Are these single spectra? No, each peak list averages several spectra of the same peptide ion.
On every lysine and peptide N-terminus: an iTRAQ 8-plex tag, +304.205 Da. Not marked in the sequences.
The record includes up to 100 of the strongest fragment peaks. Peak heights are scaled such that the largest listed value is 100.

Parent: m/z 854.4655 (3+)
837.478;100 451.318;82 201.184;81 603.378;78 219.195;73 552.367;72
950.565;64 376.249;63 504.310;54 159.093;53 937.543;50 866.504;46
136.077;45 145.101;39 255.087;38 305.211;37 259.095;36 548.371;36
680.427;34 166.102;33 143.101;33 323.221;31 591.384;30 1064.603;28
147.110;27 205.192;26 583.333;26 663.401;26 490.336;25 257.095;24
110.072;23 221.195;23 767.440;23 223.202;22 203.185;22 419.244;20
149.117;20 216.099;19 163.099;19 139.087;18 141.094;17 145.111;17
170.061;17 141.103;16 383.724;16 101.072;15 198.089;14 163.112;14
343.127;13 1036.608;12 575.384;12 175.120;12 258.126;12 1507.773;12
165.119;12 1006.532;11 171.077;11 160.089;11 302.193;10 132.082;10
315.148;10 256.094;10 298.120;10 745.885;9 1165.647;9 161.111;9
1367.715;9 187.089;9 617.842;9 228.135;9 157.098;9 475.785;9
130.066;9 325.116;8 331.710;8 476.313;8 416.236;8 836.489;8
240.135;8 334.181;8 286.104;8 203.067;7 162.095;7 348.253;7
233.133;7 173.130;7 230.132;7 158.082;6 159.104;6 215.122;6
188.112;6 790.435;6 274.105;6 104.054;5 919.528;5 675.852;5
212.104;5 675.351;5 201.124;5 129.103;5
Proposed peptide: AQVYALNTSDGTVAWQTK - very high
PTMs: only the fixed ones
Elemental formula: C100[13C]14H181N29[15N]2O35
Monoisotopic mass: 2560.3747 Da
Bonds covered: 14 of 17
Order taken from the database: Y4-A5, S9-D10, G11-T12
Peaks accounted for: immonium Q at 101.072; immonium Y at 136.077; immonium W at 159.093; int. TV-CO at 173.130; int. NT-H2O at 198.089; int. TV at 201.124; int. SD at 203.067; int. NT at 216.099; int. QV at 228.135; int. AW-CO at 230.132; int. DGT-H2O at 256.094; int. AW at 258.126; int. DGT at 274.105; whole tag at 305.211; int. WQ at 315.148; y3-H2O 2+ at 331.710; int. VYA at 334.181; a1 at 348.253; b1 at 376.249; y1 at 451.318; a2 at 476.313; b2 at 504.310; y2 at 552.367; a3 at 575.384; b3 at 603.378; y3-NH3 at 663.401; y3 at 680.427; b5 at 837.478; y4 at 866.504; y5-H2O at 919.528; y5 at 937.543; b6 at 950.565; y6 at 1036.608; b7 at 1064.603; b8 at 1165.647; b10 at 1367.715; b12-H2O at 1507.773

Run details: Sample: Escherichia coli. Spectra were acquired by HCD fragmentation.